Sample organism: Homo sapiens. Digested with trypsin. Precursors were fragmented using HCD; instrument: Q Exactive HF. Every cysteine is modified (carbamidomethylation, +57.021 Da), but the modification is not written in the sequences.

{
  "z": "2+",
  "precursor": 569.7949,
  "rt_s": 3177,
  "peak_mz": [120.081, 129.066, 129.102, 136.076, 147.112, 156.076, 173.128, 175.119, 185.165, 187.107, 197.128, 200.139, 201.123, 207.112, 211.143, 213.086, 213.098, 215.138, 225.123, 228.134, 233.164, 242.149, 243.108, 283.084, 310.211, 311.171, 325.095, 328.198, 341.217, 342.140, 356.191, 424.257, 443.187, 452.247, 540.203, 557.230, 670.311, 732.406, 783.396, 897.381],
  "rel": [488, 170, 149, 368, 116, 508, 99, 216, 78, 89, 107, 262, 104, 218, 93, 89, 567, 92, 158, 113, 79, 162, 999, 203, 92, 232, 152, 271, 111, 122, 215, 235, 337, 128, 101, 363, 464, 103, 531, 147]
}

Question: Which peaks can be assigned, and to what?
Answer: 156.076 is y1 +H, 213.098 is y2 +G, 342.140 is y3 +E, 443.187 is y4 +T, 557.230 is y5 +N, 670.311 is y6 +L, 783.396 is y7 +L, 129.066 is b2 +AG, 243.108 is b3 +N, 356.191 is b4 +I, 540.203 is y5-NH3, 452.247 is b5-NH3, 328.198 is a4, 200.139 is int. NI-CO, 228.134 is int. NI, 341.217 is int. NIL

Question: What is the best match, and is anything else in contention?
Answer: AGNILLNTEGH (firm)

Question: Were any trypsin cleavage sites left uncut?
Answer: None present.

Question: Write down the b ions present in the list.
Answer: b2, b3 and b4.